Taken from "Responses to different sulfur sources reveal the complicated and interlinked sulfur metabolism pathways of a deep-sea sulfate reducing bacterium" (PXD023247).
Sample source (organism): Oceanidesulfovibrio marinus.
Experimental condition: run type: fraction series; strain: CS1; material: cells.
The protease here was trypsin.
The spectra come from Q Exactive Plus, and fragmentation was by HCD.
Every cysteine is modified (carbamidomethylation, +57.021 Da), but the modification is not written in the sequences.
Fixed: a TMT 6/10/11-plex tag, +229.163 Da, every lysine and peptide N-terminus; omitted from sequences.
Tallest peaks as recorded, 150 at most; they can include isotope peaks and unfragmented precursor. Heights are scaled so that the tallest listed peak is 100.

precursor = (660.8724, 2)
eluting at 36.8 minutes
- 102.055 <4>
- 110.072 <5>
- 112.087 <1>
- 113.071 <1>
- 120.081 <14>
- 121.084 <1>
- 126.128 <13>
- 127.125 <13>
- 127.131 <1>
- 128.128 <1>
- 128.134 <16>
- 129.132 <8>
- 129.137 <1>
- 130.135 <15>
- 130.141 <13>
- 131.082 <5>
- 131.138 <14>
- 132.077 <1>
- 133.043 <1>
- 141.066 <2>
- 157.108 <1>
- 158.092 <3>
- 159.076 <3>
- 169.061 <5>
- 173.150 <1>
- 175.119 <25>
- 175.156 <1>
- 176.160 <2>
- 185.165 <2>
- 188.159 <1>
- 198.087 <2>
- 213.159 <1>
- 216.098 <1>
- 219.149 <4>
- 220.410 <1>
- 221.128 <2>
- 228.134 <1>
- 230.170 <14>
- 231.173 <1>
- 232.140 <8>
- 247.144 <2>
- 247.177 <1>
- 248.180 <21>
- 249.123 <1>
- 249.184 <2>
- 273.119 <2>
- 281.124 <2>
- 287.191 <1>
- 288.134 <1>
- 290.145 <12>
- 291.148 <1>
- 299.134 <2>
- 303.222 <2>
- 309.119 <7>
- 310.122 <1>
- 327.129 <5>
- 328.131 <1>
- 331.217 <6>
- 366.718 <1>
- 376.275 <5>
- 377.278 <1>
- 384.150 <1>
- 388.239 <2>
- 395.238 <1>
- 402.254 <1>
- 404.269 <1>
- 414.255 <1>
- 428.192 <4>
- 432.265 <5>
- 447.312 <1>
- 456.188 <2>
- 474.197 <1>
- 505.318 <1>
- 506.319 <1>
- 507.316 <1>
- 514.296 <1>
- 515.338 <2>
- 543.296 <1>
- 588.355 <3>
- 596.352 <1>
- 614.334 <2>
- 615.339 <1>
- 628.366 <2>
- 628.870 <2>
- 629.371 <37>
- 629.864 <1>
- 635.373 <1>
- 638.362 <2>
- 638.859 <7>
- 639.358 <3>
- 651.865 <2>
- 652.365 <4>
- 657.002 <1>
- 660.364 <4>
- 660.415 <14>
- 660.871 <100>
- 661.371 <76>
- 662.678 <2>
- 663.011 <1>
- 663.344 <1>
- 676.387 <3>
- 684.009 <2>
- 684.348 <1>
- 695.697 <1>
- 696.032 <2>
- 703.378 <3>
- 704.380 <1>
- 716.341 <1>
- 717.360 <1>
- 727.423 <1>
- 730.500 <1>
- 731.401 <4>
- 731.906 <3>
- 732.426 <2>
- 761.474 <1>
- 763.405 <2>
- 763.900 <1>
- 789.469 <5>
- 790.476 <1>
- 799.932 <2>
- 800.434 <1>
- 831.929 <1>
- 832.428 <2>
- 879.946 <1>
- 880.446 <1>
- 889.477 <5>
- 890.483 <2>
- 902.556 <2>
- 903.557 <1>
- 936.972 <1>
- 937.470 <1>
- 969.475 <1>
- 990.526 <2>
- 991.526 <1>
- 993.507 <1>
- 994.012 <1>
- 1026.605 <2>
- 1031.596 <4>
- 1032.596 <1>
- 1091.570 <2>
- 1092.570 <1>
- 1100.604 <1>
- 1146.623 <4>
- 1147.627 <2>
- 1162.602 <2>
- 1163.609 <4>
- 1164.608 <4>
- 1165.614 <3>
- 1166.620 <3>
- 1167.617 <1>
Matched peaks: 102.055 [Imm-E]; 112.087 [Imm-R-NH3]; 120.081 [Imm-F]; 121.084 [Imm-F isotope]; 126.128 [reporter]; 127.125 [reporter]; 127.131 [reporter]; 128.128 [reporter]; 128.134 [reporter]; 129.132 [reporter]; 129.137 [reporter]; 130.135 [reporter]; 130.141 [reporter]; 131.138 [reporter]; 157.108 [y1-H2O]; 158.092 [y1-NH3]; 175.119 [y1]; 230.170 [intact tag]; 231.173 [intact tag isotope]; 273.119 [y2-NH3]; 290.145 [y2]; 291.148 [y2 isotope]; 303.222 [a1]; 331.217 [b1]; 404.269 [a2]; 414.255 [b2-H2O]; 432.265 [b2]; 651.865 [p-H2O^2+]; 652.365 [p-H2O^2+ isotope]; 660.871 [p^2+]; 661.371 [p^2+ isotope]; 676.387 [b4]; 761.474 [a5]; 789.469 [b5]; 790.476 [b5 isotope]; 889.477 [y7]; 890.483 [y7 isotope]; 902.556 [b6]; 903.557 [b6 isotope]; 990.526 [y8]; 991.526 [y8 isotope]; 1031.596 [b7]; 1032.596 [b7 isotope]; 1146.623 [b8]; 1147.627 [b8 isotope]
Assignment: TTPFLIEDR, very high
Chemical formula: C57[13C]4H98N13[15N]O18 | Calculated monoisotopic mass: 1319.7288 Da | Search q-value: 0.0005 | Protein's organism: Oceanidesulfovibrio marinus | Neutral mass: 1319.730 Da | Order not fixed by the main ion series: P3-F4